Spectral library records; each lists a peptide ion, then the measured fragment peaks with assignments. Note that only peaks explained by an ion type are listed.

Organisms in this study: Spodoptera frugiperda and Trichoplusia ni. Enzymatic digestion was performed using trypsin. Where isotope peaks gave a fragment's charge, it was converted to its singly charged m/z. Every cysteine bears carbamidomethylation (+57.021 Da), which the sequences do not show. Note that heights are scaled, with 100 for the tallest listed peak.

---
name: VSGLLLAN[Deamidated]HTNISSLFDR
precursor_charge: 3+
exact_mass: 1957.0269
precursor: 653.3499
peak_mz: [120.081, 159.113, 175.119, 187.108, 199.180, 226.119, 227.175, 244.130, 258.144, 284.195, 290.146, 324.133, 329.219, 357.215, 371.230, 437.219, 586.299, 586.791, 724.372, 792.415, 792.908, 801.424, 801.919, 837.452, 921.485, 929.983, 951.488, 1052.530, 1189.598, 1286.618, 1304.619, 1357.654, 1375.664, 1470.738, 1488.755]
h: [9, 18, 29, 18, 7, 32, 7, 22, 26, 7, 6, 5, 31, 5, 23, 9, 10, 16, 62, 10, 16, 19, 21, 25, 7, 16, 34, 100, 36, 28, 51, 34, 95, 26, 43]
ann: ["immonium F", "a2", "y1", "b2", "int. LL-CO", "b3-H2O", "int. LL", "b3", "int. SGL", "int. GLL", "y2", "int. AN[Deamidated]H", "a4", "b4", "int. SGLL", "y3", "y10-H2O++", "y10-NH3++", "y6", "y14-H2O++", "y14-NH3++", "y14++", "y14++ M+1", "y7", "y17-NH3++", "y17++", "y8", "y9", "y10", "y11-H2O", "y11", "y12-H2O", "y12", "y13-H2O", "y13"]
Estimated confidence: high